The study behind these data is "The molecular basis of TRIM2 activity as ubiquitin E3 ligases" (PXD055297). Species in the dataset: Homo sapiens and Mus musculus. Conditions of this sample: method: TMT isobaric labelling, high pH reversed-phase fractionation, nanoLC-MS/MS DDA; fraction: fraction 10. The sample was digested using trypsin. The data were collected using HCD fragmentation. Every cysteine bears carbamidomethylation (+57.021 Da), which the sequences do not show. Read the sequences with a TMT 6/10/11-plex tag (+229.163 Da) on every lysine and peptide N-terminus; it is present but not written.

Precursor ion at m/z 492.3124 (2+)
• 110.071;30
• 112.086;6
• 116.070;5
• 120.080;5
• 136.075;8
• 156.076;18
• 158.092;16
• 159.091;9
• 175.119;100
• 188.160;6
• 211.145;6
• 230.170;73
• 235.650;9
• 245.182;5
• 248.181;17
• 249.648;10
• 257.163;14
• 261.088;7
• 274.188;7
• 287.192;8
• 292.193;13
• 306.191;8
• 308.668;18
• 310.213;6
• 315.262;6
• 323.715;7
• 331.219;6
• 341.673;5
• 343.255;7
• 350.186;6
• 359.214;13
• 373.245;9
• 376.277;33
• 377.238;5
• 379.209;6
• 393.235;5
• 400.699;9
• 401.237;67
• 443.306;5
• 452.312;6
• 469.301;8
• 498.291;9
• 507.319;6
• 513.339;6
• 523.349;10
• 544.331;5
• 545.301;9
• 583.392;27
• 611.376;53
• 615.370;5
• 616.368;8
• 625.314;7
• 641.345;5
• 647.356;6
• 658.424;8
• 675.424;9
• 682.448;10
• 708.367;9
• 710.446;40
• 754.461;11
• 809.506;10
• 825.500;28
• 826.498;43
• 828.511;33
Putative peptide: GNPLVVR 0.95
Modified residues: only the fixed ones; Precursor mass error: -2.4 ppm; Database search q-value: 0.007; Measured neutral mass: 982.610 Da; Order not fixed by the main ion series: none
Matched peaks: 175.119 -> y1; 230.170 -> tag ion; 401.237 -> b2; 611.376 -> b4; 710.446 -> b5; 583.392 -> y5; 158.092 -> y1-NH3; 257.163 -> y2-NH3; 809.506 -> b6; 682.448 -> a5; 498.291 -> b3; 373.245 -> a2; 287.192 -> b1; 274.188 -> y2; 112.086 -> imm(R-NH3); 310.213 -> internal PLV